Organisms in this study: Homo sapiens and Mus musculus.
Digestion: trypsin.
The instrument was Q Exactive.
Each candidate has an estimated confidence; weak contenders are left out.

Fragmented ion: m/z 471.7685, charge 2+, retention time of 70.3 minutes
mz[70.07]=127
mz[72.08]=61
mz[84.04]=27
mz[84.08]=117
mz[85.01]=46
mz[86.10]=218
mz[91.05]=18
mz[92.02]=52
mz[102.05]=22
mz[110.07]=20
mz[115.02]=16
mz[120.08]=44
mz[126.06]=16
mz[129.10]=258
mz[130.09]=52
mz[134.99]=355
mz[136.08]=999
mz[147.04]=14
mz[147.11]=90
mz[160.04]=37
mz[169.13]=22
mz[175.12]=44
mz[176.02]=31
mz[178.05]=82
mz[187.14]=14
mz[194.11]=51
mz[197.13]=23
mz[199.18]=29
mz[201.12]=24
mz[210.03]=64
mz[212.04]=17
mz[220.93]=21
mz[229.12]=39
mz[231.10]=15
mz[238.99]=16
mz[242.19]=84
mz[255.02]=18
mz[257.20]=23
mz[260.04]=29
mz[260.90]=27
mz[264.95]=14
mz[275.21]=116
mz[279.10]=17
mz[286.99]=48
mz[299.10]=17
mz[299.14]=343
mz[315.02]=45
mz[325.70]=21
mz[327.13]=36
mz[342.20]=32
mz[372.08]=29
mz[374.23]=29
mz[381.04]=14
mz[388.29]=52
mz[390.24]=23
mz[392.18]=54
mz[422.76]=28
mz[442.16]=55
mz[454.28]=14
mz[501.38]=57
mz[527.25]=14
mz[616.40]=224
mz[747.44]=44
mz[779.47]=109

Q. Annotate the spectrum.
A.
* 147.11 = y1
* 275.21 = y2
* 388.29 = y3
* 501.38 = y4
* 616.40 = y5
* 779.47 = y6
* 390.24 = y6++
* 327.13 = b2
* 442.16 = b3
* 129.10 = y1-H2O
* 130.09 = y1-NH3
* 257.20 = y2-H2O
* 299.14 = a2
* 201.12 = int. DI-CO
* 229.12 = int. DI
* 242.19 = int. LK
* 279.10 = int. YD
* 342.20 = int. DIL
* 392.18 = int. YDI
* 84.08 = imm K-NH3
* 86.10 = imm L/I
* 136.08 = imm Y

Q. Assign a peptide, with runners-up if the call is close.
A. YYDILKK
Assignment confidence: probable